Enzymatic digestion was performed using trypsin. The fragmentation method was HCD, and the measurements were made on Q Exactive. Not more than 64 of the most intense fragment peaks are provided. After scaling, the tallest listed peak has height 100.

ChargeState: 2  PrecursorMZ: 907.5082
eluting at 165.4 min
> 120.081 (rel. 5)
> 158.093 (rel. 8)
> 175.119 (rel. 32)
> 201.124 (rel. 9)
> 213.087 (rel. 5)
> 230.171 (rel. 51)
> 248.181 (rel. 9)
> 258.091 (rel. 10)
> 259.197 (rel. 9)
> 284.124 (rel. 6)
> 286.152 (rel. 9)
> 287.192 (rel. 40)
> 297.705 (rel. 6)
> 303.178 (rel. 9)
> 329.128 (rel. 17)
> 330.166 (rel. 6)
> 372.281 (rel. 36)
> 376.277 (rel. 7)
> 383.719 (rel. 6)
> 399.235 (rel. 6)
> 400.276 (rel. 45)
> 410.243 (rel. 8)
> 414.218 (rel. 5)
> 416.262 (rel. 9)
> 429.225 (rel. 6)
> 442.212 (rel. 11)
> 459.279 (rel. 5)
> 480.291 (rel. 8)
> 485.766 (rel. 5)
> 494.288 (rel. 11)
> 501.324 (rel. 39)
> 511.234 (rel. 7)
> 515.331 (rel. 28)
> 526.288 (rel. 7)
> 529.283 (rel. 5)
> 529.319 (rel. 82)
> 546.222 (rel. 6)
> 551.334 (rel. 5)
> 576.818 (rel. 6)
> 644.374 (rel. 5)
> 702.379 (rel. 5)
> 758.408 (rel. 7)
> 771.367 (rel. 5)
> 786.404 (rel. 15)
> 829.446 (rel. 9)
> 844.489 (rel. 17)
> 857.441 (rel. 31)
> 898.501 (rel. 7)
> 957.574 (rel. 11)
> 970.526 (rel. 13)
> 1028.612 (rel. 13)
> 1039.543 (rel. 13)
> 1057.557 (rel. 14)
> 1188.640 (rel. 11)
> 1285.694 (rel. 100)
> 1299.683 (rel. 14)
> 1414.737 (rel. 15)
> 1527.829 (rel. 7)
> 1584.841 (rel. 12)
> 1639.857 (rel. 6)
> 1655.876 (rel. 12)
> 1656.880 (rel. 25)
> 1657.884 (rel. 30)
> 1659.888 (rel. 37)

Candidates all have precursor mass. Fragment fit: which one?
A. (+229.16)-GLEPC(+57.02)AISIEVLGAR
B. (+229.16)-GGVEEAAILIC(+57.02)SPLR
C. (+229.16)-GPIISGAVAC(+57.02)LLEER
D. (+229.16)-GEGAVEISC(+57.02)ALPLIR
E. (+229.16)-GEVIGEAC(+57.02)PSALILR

Candidate A: (+229.16)-GLEPC(+57.02)AISIEVLGAR. Ion matches (b and y): 20 for A, 3 for B, 3 for C, 3 for D and 3 for E.

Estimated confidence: 99%
Matched peaks: 175.119 is y1+, 303.178 is y3+, 416.262 is y4+, 515.331 is y5+, 644.374 is y6+, 844.489 is y8+, 957.574 is y9+, 1028.612 is y10+, 1188.640 is y11+, 1285.694 is y12+, 1414.737 is y13+, 1527.829 is y14+, 287.192 is b1+, 400.276 is b2+, 529.319 is b3+, 786.404 is b5+, 857.441 is b6+, 970.526 is b7+, 1057.557 is b8+, 1299.683 is b10+, 158.093 is y1-NH3+, 286.152 is y3-NH3+, 399.235 is y4-NH3+, 1039.543 is b8-H2O+, 259.197 is a1+, 372.281 is a2+, 501.324 is a3+, 758.408 is a5+, 829.446 is a6+, 898.501 is parent-H2O++, 201.124 is int(IS), 258.091 is int(PC(+57.02)), 329.128 is int(PC(+57.02)A), 330.166 is int(SIE), 442.212 is int(PC(+57.02)AI), 230.171 is cleaved tag